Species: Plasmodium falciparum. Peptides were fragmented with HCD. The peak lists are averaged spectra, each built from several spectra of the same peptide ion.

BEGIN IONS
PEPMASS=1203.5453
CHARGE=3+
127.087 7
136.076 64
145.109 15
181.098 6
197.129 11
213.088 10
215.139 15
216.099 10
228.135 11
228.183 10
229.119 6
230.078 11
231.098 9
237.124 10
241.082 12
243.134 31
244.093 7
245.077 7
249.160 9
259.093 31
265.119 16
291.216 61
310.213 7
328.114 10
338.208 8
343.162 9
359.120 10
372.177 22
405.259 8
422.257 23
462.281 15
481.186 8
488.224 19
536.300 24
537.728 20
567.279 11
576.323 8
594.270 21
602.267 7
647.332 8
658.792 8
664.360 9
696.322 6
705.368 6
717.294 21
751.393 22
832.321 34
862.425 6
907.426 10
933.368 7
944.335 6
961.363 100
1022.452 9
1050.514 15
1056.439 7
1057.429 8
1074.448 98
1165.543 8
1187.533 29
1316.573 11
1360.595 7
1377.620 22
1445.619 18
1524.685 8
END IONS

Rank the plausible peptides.
[iTRAQ4plex]-NNDNDDEIIEEYITYVFPDDGNQSQNMK[iTRAQ4plex] (confidence 0.99)

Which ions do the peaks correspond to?
136.08 (Imm-Y), 145.11 (intact tag), 197.13 (internal-IT-H2O), 213.09 (internal-PD), 215.14 (internal-IT), 216.10 (internal-QS), 230.08 (internal-ND), 231.10 (internal-EE-CO), 237.12 (internal-TY-CO), 241.08 (internal-EE-H2O), 243.13 (internal-EI), 245.08 (internal-DE), 259.09 (internal-EE), 265.12 (internal-TY), 291.22 (y1+), 328.11 (internal-PDD), 372.18 (internal-IEE), 422.26 (y2+), 488.22 (b3+), 536.30 (y3+), 602.27 (b4+), 647.33 (y4-NH3+), 664.36 (y4+), 717.29 (b5+), 751.39 (y5+), 832.32 (b6+), 862.43 (y6-NH3+), 933.37 (a7+), 944.34 (b7-NH3+), 961.36 (b7+), 1050.51 (y8+), 1056.44 (b8-H2O+), 1057.43 (b8-NH3+), 1074.45 (b8+), 1165.54 (y9+), 1187.53 (b9+), 1316.57 (b10+), 1360.60 (y11-NH3+), 1377.62 (y11+), 1445.62 (b11+), 1524.69 (y12+)

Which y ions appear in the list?
y1, y2, y3, y4, y5, y8, y9, y11 and y12.

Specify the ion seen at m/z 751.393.
The peak at m/z 751.393 belongs to y5+, i.e. the last 5 residues (SQNMK), charge 1+.

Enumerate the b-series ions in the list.
b3, b4, b5, b6, b7, b8, b9, b10 and b11.